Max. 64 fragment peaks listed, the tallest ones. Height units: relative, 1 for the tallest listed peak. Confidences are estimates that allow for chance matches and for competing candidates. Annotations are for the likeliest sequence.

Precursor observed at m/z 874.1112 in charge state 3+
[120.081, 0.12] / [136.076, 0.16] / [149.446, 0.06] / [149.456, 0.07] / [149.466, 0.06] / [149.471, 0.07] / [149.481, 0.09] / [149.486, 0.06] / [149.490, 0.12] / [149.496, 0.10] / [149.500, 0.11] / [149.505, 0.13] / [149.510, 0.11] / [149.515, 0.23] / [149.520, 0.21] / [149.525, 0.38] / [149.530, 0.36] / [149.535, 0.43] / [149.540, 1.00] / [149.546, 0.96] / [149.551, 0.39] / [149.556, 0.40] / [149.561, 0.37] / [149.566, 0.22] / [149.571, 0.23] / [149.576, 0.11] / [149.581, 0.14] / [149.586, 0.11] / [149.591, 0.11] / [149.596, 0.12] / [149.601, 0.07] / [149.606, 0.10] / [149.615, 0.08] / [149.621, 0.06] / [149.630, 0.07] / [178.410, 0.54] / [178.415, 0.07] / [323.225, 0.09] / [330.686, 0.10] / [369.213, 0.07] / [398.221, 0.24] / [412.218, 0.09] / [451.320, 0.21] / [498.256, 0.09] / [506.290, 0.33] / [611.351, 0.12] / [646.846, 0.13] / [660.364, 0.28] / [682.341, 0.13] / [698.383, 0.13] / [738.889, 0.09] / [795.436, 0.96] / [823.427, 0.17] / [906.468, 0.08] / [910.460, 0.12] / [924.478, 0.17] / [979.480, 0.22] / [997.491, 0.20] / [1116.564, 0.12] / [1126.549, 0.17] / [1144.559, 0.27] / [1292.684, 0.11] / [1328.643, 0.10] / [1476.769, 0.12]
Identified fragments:
- y1, 451.320
- y2, 611.351
- y3, 698.383
- y4, 795.436
- y4++, 398.221
- y5, 924.478
- y9, 1292.684
- y9++, 646.846
- y11, 1476.769
- y11++, 738.889
- b2, 506.290
- b4, 660.364
- b5, 823.427
- b6, 910.460
- b7, 997.491
- b8, 1144.559
- b10, 1328.643
- y5-H2O, 906.468
- b7-H2O, 979.480
- b8-H2O, 1126.549
- a8, 1116.564
- int PTGL, 369.213
- int PTGLE, 498.256
- immonium F, 120.081
- immonium Y, 136.076
Ranking:
- (+304.21)-SNPGYSSFPSPTGLEPSC(+57.02)K(+304.21) | very strong
Modified residues: a TMTpro tag on the N-terminus, carbamidomethylation on C18 and a TMTpro tag on K19; Monoisotopic mass: 2619.3136 Da; Explained intensity: 37%; Backbone bonds with an ion: 12 of 18; Protein: E3 ubiquitin-protein ligase rififylin (RFFL, Q8WZ73); Protein positions: 30-48; Organism: Homo sapiens

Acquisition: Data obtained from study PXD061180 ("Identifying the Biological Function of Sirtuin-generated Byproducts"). Organism: Homo sapiens. Sample details: strain: HCT116; material: cell lysate; extract: soluble fraction after 48-58 °C heat gradient; multiplexed treatments: water control, O-acetyl-ADP-ribose, ADP-ribose, nicotinamide, NAD, AMP (1 mM each). Proteins were subjected to digestion with trypsin. Recorded with HCD fragmentation (instrument: Orbitrap Fusion Lumos).